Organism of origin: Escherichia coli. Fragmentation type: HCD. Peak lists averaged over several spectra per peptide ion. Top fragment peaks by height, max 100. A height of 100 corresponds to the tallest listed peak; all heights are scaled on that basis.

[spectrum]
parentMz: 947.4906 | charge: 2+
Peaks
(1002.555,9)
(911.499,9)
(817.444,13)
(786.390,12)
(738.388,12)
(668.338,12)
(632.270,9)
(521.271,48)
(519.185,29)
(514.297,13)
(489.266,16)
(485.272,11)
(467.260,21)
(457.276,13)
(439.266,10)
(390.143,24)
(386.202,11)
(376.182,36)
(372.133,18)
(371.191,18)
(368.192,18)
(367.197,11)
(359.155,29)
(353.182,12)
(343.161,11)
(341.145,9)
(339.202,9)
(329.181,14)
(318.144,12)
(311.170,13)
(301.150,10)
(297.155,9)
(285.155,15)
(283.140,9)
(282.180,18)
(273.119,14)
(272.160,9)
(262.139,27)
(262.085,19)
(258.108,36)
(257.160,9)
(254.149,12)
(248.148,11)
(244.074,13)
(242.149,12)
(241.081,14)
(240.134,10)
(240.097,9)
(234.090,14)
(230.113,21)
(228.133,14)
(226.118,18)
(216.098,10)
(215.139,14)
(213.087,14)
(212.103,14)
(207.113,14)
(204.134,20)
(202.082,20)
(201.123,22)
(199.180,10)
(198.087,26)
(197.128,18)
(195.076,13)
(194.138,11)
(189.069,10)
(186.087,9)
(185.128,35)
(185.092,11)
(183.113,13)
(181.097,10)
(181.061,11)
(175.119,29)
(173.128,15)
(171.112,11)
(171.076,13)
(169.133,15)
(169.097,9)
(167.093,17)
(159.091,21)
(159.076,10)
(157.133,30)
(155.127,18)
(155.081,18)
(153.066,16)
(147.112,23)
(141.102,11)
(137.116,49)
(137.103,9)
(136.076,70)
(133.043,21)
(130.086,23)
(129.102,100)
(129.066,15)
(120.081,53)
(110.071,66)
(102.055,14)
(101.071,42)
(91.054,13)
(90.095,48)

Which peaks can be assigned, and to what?
101.07 imm(Q)
102.06 imm(E)
120.08 imm(F)
129.10 y1-H2O+
130.09 y1-NH3+
133.04 a1+
147.11 y1+
234.09 a2+
244.07 b2-H2O+
262.09 b2+
262.14 y2+
359.16 y3-NH3+
372.13 b3-H2O+
376.18 y3+
390.14 b3+
489.27 y4+
519.19 b4+
632.27 b5+
817.44 y8+
1002.56 y10+

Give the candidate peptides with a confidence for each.
C(+57.02)TQELLFGKGSALINDK
Match confidence: 99%

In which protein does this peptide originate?
Aspartate aminotransferase (aspC, P00509), residues 77 to 93.

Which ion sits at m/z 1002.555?
The identity of the m/z 1002.555 peak is y10+: the last 10 residues (GKGSALINDK), charge 1+.

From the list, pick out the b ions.
b2, b3, b4 and b5.

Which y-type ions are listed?
y1, y2, y3, y4, y8 and y10.